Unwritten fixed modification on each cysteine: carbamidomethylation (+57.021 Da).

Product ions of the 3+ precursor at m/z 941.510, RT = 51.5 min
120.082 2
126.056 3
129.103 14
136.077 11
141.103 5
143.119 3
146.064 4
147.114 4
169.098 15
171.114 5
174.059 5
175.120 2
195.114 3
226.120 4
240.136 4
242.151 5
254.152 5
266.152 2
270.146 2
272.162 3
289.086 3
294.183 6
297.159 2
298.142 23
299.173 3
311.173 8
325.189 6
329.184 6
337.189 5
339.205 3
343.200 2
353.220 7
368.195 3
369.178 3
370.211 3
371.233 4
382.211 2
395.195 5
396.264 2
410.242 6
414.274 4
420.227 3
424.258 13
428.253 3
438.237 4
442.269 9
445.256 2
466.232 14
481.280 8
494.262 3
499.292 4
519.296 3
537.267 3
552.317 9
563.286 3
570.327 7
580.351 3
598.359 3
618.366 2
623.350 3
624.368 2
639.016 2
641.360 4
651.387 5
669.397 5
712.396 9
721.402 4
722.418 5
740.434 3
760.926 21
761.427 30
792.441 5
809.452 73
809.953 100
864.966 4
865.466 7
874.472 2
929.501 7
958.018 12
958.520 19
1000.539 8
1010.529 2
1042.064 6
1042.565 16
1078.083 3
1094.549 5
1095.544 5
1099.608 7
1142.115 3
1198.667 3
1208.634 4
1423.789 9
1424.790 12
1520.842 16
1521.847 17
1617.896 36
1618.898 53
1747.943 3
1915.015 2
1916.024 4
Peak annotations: 175.120 is y1 +R; 445.256 is y4 +AQA; 721.402 is y6 +YL; 792.441 is y7 +A; 929.501 is y8 +H; 1000.539 is y9 +A; 1099.608 is y10 +V; 1198.667 is y11 +V; 1423.789 is y13 +PQ; 712.396 is y13^2+; 1520.842 is y14 +P; 760.926 is y14^2+; 1617.896 is y15 +P; 809.452 is y15^2+; 1915.015 is y18 +PAE; 958.018 is y18^2+; 1042.064 is y20^2+ +PA; 171.114 is b2 +AV; 242.151 is b3 +A; 329.184 is b4 +S; 442.269 is b5 +L; 598.359 is b7 +VG; 669.397 is b8 +A; 740.434 is b9 +A; 864.966 is y16-18^2+; 865.466 is y16-17^2+; 311.173 is b4-18; 424.258 is b5-18; 580.351 is b7-18; 651.387 is b8-18; 722.418 is b9-18; 1042.565 is b23-18^2+; 143.119 is a2; 414.274 is a5; 240.136 is int AAP; 254.152 is int ASL-18; 266.152 is int PAP; 272.162 is int ASL; 297.159 is int GAAP; 298.142 is int PAE; 299.173 is int VGAA; 325.189 is int PQV; 337.189 is int APAP; 369.178 is int APAE; 371.233 is int VASL; 395.195 is int PAEP; 420.227 is int PPPQ; 466.232 is int PAPAE; 519.296 is int PPPQV; 563.286 is int PAPAEP; 618.366 is int PPPQVV; 136.077 is immonium Y; 761.427 is y14^2+ M+1; 809.953 is y15^2+ M+1; 958.520 is y18^2+ M+1; 1424.790 is y13 M+1; 1521.847 is y14 M+1; 1618.898 is y15 M+1; 1916.024 is y18 M+1
Best match: AVASLVGAAPAPAEPPPQVVAHAYLAQAR (90%)
Formula: C128H204N36O36; Calculated monoisotopic mass: 2821.5239 Da; Explained intensity: 79%; From protein: Uncharacterized protein LOC113496765 (LOC113496765, A0A7E5VU75); Taxon: Trichoplusia ni; Measured neutral mass: 2821.508 Da

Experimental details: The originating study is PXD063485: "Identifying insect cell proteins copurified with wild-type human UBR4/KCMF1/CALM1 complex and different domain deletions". The biological source of the sample is Trichoplusia ni. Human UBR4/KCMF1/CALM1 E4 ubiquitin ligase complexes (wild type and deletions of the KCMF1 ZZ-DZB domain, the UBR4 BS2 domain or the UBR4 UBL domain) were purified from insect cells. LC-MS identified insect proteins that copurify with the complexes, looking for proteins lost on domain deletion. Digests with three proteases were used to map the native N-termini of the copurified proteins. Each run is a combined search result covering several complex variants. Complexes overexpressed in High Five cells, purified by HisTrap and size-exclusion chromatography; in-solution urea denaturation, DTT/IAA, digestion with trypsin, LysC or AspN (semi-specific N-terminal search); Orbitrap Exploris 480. Sample conditions: strain: High Five cells; material: purified recombinant human UBR4/KCMF1/CALM1 complex with copurified insect proteins; extract: HisTrap affinity and size-exclusion purification. Digestion: trypsin. Instrument: Orbitrap Exploris 480; fragmentation: HCD.